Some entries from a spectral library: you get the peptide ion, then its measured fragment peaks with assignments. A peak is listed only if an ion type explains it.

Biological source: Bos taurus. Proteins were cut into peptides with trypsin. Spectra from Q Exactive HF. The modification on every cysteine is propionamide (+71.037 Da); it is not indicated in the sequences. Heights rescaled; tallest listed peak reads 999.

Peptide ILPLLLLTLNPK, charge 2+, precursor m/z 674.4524
129.103   628 y1-H2O
147.113   153 y1
199.180   880 a2
227.175   413 b2
244.165   477 y2
324.228   758 b3
358.207   394 y3
409.318   168 a4
437.313   328 b4
471.287   132 y4
572.341   462 y5
685.423   685 y6
798.512   745 y7
911.596   999 y8
1024.682   149 y9
1121.724   496 y10
Reliability: secure, 99%

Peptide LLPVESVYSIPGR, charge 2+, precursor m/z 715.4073
102.055   145 imm(E)
136.075   559 imm(Y)
169.133   932 internal-PV-CO
175.119   291 y1
183.149   387 internal-LP-CO
197.128   715 internal-PV
199.180   944 a2
201.124   244 internal-SI
211.143   156 internal-LP
227.175   424 b2
326.169   622 internal-PVE
329.195   622 y3
442.271   164 y4
529.307   238 y5
602.321   467 y11(2+)
692.375   879 y6
878.469   593 y8
988.531   181 b9
1007.513   999 y9
1106.577   183 y10
1107.578   184 y10 iso1
1203.630   578 y11
Reliability: secure, 99%

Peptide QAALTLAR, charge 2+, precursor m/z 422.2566
84.045   75 imm(Q-NH3)
86.097   741 imm(L/I)
101.071   105 a1
172.108   162 a2
175.119   195 y1
182.093   209 b2-H2O
183.077   68 b2-NH3
197.129   50 internal-LT-H2O
200.103   93 b2
215.140   41 internal-LT
229.129   67 y2-NH3
246.156   84 y2
253.129   89 b3-H2O
254.114   60 b3-NH3
271.142   41 b3
313.700   93 y6-H2O(2+)
359.239   168 y3
413.251   999 prec-H2O(2+)
460.289   708 y4
573.369   205 y5
644.409   373 y6
715.440   65 y7
Reliability: secure, 99%

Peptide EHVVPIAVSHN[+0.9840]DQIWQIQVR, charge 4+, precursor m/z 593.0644
175.119   222 y1
242.150   70 internal-QI
249.098   325 b2-H2O
267.108   490 b2
274.187   107 y2
315.145   60 internal-WQ
348.167   325 b3-H2O
366.177   790 b3
385.218   58 y3-NH3
402.246   281 y3
415.239   54 y6(2+)
447.234   222 b4-H2O
465.245   471 b4
515.330   849 y4
562.298   49 b5
626.364   254 y5-NH3
643.388   999 y5
650.321   80 b12(2+)
675.380   57 b6
705.340   129 b13-H2O(2+)
714.347   319 b13(2+)
770.892   174 b14(2+)
812.439   76 y6-NH3
829.465   517 y6
Reliability: probable, 85%

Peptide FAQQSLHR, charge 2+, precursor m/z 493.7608
84.045   239 imm(Q-NH3)
86.097   403 imm(L/I)
101.071   714 imm(Q)
110.071   230 imm(H)
112.088   92 imm(R-NH3)
120.081   999 imm(F)
175.119   679 y1
191.118   652 a2
200.102   109 internal-AQ
219.113   372 b2
257.125   66 internal-QQ
312.176   265 y2
338.183   104 internal-SLH
347.172   124 b3
375.705   387 y6-H2O(2+)
376.197   556 y6-NH3(2+)
384.709   115 y6(2+)
420.228   280 y7(2+)
425.260   112 y3
485.245   81 prec-NH3(2+)
512.292   479 y4
640.351   538 y5
751.381   186 y6-NH3
768.415   327 y6
839.441   174 y7
Reliability: secure, 99%